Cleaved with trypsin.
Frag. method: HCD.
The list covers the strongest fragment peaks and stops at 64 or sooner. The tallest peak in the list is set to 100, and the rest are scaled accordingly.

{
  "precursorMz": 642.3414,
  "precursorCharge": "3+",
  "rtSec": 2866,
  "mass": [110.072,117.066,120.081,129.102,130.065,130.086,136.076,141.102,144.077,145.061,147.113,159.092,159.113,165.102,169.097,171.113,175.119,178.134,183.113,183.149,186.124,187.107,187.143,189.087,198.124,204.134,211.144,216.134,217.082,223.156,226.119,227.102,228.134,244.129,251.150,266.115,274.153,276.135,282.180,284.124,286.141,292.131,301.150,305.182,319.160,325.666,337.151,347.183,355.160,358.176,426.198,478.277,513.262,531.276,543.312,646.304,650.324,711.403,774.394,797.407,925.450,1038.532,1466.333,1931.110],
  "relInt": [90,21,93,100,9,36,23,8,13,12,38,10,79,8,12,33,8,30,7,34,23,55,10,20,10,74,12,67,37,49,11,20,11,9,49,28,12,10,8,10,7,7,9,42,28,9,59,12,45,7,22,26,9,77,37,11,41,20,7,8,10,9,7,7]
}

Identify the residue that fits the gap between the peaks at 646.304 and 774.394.
Delta = 128.090; match: lysine (K) (residue mass 128.095).

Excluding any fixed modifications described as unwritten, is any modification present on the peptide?
Yes, the peptide has carbamidomethylation on D5.

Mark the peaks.
y1 (147.113); y2 (204.134); y3 (305.182); y5 (531.276); y6 (646.304); y7 (774.394); b2 (251.150); b4 (478.277); b5 (650.324); b5++ (325.666); b7 (925.450); b8 (1038.532); y1-H2O (129.102); y1-NH3 (130.086); y2-H2O (186.124); y2-NH3 (187.107); y5-H2O (513.262); b3-H2O (347.183); a2 (223.156); int(KD-CO) (216.134); int(PE) (227.102); int(LN) (228.134); int(KD) (244.129); int(FQ) (276.135); int(LD[Carbamidomethyl]) (286.141); imm H (110.072); imm F (120.081)

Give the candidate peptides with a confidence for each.
HLNLD[Carbamidomethyl]FQLIKDPETGK (very likely)

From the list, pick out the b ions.
b2, b4, b5, b7 and b8.

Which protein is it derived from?
Large ribosomal subunit protein uL6z/uL6y (RPL9B, P49209), residues 40 to 55; the same sequence is also encoded elsewhere (other genes: 4).